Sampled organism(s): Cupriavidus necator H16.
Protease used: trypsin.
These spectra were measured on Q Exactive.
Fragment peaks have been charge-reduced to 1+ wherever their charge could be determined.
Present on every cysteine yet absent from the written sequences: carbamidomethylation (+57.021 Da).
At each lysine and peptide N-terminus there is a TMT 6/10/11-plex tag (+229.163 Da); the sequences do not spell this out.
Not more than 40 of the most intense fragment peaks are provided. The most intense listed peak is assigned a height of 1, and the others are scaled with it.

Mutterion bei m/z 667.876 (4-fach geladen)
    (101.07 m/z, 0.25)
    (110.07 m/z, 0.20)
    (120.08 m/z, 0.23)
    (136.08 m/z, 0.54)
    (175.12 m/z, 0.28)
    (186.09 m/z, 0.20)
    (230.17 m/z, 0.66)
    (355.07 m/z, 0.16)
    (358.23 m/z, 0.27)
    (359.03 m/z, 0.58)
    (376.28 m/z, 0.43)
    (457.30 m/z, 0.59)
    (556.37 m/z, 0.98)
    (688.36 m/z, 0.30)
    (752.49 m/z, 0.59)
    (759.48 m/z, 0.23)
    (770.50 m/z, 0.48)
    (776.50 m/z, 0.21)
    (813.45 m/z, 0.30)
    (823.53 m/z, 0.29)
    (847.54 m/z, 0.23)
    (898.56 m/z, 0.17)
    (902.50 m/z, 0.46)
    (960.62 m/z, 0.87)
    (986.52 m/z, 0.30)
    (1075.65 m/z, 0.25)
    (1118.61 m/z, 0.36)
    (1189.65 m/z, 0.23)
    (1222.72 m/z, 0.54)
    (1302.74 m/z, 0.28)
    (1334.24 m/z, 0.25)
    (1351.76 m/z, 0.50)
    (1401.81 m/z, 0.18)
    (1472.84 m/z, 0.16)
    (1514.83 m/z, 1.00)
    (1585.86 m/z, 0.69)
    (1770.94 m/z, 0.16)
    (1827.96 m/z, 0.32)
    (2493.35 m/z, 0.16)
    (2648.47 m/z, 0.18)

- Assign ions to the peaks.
  376.28,y1 +K
776.50,y4 +PFR
847.54,y5 +A
960.62,y6 +I
1075.65,y7 +D
1222.72,y8 +F
1351.76,y9 +E
1514.83,y10 +Y
1585.86,y11 +A
1770.94,y13 +GQ
1827.96,y14 +G
358.23,b1 +Q
457.30,b2 +V
556.37,b3 +V
770.50,b5 +LT
898.56,b7 +AG
759.48,y4-NH3
752.49,b5-H2O
823.53,b6-H2O
186.09,internal GQ
101.07,imm(Q)
120.08,imm(F)
136.08,imm(Y)
230.17,tag ion

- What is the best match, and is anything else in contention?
  QVVLTAGGQAYEFDIAPFRK 0.99

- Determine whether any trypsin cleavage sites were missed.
  1 altogether: after R19.

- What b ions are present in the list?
  b1, b2, b3, b5 and b7.

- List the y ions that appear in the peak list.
  y1, y4, y5, y6, y7, y8, y9, y10, y11, y13 and y14.